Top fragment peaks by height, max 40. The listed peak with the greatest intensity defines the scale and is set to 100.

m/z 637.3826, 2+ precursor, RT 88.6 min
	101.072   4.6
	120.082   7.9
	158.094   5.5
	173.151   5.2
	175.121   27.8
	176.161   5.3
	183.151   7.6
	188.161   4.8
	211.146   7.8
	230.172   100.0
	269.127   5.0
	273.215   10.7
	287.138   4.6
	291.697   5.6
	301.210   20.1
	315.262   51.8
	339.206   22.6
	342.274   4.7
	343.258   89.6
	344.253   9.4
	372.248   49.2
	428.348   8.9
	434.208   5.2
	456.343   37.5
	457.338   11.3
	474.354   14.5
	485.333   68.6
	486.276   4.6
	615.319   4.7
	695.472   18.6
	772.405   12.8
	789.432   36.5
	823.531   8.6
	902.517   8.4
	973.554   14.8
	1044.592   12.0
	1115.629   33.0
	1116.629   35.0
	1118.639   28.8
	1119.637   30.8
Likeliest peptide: (+229.16)-AAIPLQFER
Match probability: 99%
PTMs: a TMT 6/10/11-plex tag on the N-terminus; Calculated monoisotopic mass: 1272.7393 Da; Matched intensity: 54%; Protein's organism: Desulfitobacterium hafniense; Precursor neutral mass: 1272.751 Da; Order not shown by the fragments: P4-L5, F7-E8
Peak assignments:
y1	175.121
y6	789.432
y7	902.517
y8	973.554
b1	301.210
b2	372.248
b3	485.333
b5	695.472
b6	823.531
y1-NH3	158.094
y2-NH3	287.138
y3-NH3	434.208
y6-NH3	772.405
a1	273.215
a2	344.253
a3	457.338
internal PLQ	339.206
internal PLQF	486.276
internal PLQFE	615.319
immonium Q	101.072
immonium F	120.082
whole tag	230.172

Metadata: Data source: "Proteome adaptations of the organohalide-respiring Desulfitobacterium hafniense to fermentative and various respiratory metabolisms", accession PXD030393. Taxon: Desulfitobacterium hafniense DCB-2. Conditions of this sample: strain: DCB-2; material: cells; extract: OFF-Gel peptide fraction; fraction: 06. The peptides result from digestion with trypsin. The fragmentation method was HCD, and the measurements were made on Orbitrap Fusion Lumos.